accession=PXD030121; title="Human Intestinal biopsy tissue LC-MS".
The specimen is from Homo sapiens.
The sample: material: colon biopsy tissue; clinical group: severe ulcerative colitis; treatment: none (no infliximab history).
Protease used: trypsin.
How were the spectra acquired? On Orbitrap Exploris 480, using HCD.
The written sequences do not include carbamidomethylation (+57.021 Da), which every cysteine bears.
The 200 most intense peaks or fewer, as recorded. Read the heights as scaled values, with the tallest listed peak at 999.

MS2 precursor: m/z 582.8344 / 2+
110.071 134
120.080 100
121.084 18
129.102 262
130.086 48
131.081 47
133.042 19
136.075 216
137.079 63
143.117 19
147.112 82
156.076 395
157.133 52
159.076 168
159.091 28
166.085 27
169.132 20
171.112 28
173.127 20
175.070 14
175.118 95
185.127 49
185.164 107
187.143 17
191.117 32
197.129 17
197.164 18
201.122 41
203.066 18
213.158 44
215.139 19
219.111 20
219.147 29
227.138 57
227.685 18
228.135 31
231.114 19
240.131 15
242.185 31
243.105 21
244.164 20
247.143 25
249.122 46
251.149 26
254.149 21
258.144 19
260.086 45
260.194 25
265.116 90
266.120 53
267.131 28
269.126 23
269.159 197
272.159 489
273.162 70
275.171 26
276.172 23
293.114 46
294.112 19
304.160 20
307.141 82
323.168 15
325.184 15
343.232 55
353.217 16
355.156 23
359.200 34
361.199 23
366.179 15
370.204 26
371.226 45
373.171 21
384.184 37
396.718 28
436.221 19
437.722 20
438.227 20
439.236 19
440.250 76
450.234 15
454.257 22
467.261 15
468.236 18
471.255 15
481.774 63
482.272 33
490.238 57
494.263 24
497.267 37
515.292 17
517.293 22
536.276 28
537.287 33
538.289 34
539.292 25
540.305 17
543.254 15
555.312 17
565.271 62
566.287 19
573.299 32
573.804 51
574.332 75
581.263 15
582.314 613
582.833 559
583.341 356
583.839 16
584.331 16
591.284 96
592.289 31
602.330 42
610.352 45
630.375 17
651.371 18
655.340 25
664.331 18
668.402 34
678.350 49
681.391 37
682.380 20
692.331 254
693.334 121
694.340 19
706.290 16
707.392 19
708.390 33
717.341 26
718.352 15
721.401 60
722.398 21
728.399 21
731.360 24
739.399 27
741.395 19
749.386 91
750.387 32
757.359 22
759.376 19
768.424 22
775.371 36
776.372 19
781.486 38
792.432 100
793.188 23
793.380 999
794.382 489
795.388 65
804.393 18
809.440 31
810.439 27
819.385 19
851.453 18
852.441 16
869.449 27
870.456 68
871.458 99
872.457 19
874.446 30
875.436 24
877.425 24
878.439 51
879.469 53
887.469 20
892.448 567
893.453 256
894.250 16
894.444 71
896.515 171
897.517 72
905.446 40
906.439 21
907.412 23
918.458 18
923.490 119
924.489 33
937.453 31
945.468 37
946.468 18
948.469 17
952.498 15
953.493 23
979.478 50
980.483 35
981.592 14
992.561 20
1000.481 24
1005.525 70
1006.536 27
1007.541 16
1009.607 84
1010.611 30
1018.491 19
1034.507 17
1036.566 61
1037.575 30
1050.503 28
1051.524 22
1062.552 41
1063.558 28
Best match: KLNQALLDLH
Posterior probability: 90%
PTMs: none; Formula: C52H89N15O15; Calculated monoisotopic mass: 1163.6663 Da; Mass error: -10.3 ppm; Intensity explained: 21%; Bonds covered: 9 of 9; Observed mass: 1163.654 Da; Specificity: one end was not made by the enzyme; Order not fixed by the main ion series: none
Peak assignments: 110.071 Imm-H, 156.076 y1, 242.185 b2, 251.149 y2-H2O, 269.159 y2, 366.179 y3-H2O, 384.184 y3, 396.718 y7-NH3 2+, 440.250 b8-NH3 2+, 467.261 b4-NH3, 497.267 y4, 538.289 b5-NH3, 555.312 b5, 574.332 parent-NH3 2+, 582.833 parent 2+, 610.352 y5, 651.371 b6-NH3, 668.402 b6, 681.391 y6, 781.486 b7, 792.432 y7-NH3, 809.440 y7, 810.439 y7 13C, 896.515 b8, 897.517 b8 13C, 923.490 y8, 924.489 y8 13C, 992.561 b9-NH3, 1009.607 b9, 1010.611 b9 13C, 1036.566 y9, 1037.575 y9 13C